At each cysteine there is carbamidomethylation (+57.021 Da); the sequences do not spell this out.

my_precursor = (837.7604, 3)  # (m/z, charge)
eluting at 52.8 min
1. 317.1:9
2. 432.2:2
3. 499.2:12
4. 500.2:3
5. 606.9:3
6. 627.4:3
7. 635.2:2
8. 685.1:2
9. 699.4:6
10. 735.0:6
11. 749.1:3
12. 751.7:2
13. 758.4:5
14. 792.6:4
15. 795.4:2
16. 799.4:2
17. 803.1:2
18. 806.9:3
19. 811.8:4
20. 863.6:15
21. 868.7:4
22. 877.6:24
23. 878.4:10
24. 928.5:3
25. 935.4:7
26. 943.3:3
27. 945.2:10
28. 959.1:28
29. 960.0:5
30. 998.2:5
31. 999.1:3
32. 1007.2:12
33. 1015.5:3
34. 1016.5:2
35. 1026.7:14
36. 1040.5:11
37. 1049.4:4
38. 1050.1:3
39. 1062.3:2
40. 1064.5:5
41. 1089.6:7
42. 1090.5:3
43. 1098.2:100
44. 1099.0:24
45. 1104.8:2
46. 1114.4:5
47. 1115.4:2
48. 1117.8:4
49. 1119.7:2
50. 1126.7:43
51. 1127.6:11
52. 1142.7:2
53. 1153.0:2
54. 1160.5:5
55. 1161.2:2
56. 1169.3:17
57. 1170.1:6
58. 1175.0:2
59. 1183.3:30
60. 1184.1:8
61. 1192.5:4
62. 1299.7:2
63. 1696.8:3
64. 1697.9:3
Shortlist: {"IGGRDQGRPFQGQVSGLYYN(+0.98)GLK": "high"}
Precursor error: -2.9 ppm
Backbone bonds with an ion: 15 of 22
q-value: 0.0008
Measured neutral mass: 2510.259 Da
Residues the ladder does not order: I1-G3, G7-Q11, G16-L17
Peak assignments: 1098.2 b20^2, 1126.7 b21^2, 1183.3 b22^2, 959.1 b18^2, 877.6 b17^2, 1007.2 y18^2, 499.2 b5, 1040.5 b19^2, 317.1 y3, 699.4 b13^2, 1064.5 y19^2, 758.4 y6, 1114.4 y10, 792.6 b15^2, 500.2 b5 isotope, 928.5 y8, 1015.5 y9, 627.4 b6, 606.9 b11^2, 635.2 b12^2, 1142.7 y20^2, 1115.4 y10 isotope, 1016.5 y9 isotope, 432.2 y4, 1299.7 y12

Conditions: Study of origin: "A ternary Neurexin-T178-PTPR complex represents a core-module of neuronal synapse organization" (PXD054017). The study's record names Mus musculus and Rattus norvegicus. Recorded for this sample: material: brain membrane fraction; treatment: affinity purification with anti-NRX1-3; method: Orbitrap Elite, CID top10. Protease for the digest: trypsin. Fragmentation | CID. Fragment masses are of low resolution, good to about 0.5 m/z.